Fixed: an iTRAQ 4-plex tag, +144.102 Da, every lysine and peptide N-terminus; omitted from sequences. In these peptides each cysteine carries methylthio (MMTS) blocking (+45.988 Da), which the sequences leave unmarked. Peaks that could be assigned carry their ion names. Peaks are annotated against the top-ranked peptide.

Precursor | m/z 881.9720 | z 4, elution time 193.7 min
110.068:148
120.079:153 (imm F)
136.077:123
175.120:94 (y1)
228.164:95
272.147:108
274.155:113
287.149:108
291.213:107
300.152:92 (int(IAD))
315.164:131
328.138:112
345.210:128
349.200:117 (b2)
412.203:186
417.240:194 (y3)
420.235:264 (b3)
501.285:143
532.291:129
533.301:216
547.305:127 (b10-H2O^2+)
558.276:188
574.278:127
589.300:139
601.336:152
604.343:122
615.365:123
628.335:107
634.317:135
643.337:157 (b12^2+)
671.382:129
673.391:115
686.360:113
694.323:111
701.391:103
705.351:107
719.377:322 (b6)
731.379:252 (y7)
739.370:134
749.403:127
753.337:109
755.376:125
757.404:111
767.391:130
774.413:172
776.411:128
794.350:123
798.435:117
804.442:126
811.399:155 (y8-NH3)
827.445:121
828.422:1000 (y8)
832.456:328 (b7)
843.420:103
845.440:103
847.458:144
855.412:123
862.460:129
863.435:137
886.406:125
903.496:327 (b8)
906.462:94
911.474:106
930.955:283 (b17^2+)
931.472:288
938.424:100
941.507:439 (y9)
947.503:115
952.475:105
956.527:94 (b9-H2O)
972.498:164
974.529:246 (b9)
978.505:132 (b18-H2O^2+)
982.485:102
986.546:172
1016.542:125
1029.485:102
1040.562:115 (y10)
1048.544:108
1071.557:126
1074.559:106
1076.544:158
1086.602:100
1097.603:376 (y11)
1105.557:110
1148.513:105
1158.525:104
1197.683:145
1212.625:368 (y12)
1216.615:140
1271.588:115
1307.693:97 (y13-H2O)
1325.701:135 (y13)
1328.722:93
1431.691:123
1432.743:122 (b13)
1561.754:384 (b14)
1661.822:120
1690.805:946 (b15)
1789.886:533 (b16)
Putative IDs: {"GFAIADLAAHSSFEEVALLLLDGVLPGAADLER": 0.99}
Molecular formula: C157[13C]3H254N39[15N]O49
Theoretical neutral mass: 3523.8684 Da
Error: -2.7 ppm
Cleavages seen: 21 of 32
Organism: Acidithiobacillus ferrooxidans
Residues the ladder does not order: G1-F2, I4-D6, H10-S12, G27-D30, L31-E32

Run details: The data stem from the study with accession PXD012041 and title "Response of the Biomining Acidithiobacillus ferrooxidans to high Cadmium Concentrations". The sample analysed here came from Acidithiobacillus ferrooxidans ATCC 53993. Sample conditions: strain: ATCC 53993; material: cells; itraq mix: control (114), adapted to 100 mM CdSO4 (115), 60 min shock in 75 mM CdSO4 (116). Protease for the digest: trypsin. Acquisition instrument: TripleTOF 5600.